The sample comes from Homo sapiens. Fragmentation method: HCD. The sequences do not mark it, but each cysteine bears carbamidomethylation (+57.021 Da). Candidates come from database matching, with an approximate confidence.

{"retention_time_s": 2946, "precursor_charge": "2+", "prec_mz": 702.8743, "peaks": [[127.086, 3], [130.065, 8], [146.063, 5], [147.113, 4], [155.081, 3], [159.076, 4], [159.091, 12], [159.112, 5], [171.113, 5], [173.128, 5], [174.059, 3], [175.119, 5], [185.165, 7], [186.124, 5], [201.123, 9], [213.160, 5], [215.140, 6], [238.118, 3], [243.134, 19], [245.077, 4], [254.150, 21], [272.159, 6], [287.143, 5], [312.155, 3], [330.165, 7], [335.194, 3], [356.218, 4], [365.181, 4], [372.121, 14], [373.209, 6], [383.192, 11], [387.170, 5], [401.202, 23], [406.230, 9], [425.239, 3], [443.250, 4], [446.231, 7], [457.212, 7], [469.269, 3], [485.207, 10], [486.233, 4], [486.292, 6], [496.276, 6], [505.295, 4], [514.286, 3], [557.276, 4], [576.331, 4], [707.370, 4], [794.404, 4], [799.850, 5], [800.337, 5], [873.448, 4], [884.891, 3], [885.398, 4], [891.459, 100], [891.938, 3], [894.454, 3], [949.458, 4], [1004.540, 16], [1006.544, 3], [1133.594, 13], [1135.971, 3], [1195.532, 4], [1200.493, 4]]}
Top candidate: ASIELPSMAVASTK
Estimated confidence: almost certain
Alternatives: none close
Mods: none | Molecular formula: C60H105N15O21S | Calculated monoisotopic mass: 1403.7330 Da | Error: +0.7 ppm | Matched intensity: 67% | Backbone bonds with an ion: 11 of 13 | From protein: Lymphocyte-specific protein 1 (LSP1, P33241) | Position in protein: 251-264 | Organism: Homo sapiens | Residues whose order the peaks leave open: A1-S2, S12-T13
Ions assigned:
- 147.113: y1
- 159.076: b2
- 171.113: int. AV
- 173.128: int. SI-CO
- 201.123: int. SI
- 215.140: int. IE-CO
- 243.134: int. IE
- 254.150: b3-H2O
- 272.159: b3
- 312.155: int. SIE-H2O
- 330.165: int. SIE
- 335.194: y3
- 356.218: int. IEL
- 373.209: a4
- 383.192: b4-H2O
- 387.170: int. PSMA
- 401.202: b4
- 406.230: y4
- 443.250: int. SIEL
- 446.231: y9 2+
- 486.292: a5
- 496.276: b5-H2O
- 505.295: y5
- 514.286: b5
- 557.276: int. PSMAVA
- 576.331: y6
- 707.370: y7
- 794.404: y8
- 873.448: y9-H2O
- 891.459: y9
- 1004.540: y10
- 1133.594: y11